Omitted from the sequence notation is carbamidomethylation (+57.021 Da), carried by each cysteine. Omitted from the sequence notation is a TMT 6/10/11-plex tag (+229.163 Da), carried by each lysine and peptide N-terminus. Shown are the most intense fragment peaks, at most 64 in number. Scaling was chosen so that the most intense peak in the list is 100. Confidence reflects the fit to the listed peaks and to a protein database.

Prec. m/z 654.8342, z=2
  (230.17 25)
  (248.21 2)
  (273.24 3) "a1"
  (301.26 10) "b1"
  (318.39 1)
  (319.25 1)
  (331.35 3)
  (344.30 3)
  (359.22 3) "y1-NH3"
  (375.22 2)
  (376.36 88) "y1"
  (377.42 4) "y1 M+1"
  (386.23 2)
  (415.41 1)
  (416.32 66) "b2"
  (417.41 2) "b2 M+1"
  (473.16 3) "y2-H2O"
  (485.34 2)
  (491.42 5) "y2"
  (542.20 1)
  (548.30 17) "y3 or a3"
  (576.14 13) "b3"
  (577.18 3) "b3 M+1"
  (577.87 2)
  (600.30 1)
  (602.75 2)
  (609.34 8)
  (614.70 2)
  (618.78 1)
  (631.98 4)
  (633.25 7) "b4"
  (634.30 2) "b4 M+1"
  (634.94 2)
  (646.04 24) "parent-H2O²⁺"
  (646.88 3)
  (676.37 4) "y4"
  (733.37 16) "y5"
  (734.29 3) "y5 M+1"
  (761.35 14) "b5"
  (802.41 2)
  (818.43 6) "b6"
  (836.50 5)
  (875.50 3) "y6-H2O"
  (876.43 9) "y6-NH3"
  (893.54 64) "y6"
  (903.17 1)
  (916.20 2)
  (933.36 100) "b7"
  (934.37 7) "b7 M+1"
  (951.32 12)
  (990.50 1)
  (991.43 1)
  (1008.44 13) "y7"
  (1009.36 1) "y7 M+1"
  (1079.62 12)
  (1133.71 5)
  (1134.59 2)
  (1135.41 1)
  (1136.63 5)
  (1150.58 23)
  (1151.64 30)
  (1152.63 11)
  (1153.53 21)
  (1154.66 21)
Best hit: ADCGQGDK (99%)
Theoretical neutral mass: 1307.6545 Da
Mass error: -0.5 ppm
Protein match: tRNA (guanine(6)-N(2))-methyltransferase THUMP3 (Thumpd3, P97770)

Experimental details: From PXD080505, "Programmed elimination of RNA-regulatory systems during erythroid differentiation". Species in the dataset: Homo sapiens and Mus musculus. Protease: trypsin. MS/MS fragmentation: CID. Low-resolution MS/MS; allow 0.5 m/z on fragment masses.